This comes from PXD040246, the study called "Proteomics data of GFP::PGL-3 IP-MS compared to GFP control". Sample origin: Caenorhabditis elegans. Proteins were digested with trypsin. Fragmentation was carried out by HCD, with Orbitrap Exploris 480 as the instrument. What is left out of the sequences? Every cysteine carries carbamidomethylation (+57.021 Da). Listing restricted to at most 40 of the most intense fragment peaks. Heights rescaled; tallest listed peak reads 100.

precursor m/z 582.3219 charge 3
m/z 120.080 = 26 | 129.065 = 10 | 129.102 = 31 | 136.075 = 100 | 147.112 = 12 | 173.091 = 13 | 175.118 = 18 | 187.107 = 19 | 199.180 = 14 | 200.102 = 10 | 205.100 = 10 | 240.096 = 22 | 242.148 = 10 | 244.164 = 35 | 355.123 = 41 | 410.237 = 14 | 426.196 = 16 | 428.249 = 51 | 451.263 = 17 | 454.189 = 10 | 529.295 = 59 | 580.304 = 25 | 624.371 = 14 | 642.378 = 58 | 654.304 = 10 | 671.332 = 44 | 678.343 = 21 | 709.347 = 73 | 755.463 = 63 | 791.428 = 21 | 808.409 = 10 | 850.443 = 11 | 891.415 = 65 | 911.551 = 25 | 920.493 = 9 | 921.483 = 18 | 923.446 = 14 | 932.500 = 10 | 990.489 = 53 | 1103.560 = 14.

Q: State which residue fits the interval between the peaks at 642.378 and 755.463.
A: The residue matching the gap of 113.085 is leucine or isoleucine (L/I), residue mass 113.084.

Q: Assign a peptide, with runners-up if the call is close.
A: KLEDNAYGVLLTPSPK [secure, 99%]

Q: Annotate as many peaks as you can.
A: 136.075 imm. Y, 891.415 b8, 755.463 y7, 529.295 y5, 642.378 y6, 990.489 b9, 428.249 y4, 671.332 b6, 244.164 y2, 129.102 y1-H2O, 911.551 y9, 624.371 y6-H2O, 410.237 y4-H2O, 1103.560 b10, 147.112 y1, 654.304 b6-NH3

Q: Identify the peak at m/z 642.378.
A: For m/z 642.378, the assignment is y6: the last 6 residues (LTPSPK), charge 1+.

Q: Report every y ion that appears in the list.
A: y1, y2, y4, y5, y6, y7 and y9.

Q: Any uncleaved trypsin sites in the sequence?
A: Count: 1. Location: after K1.

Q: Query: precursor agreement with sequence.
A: The deviation from the calculated m/z of 582.3208 is +1.8 ppm.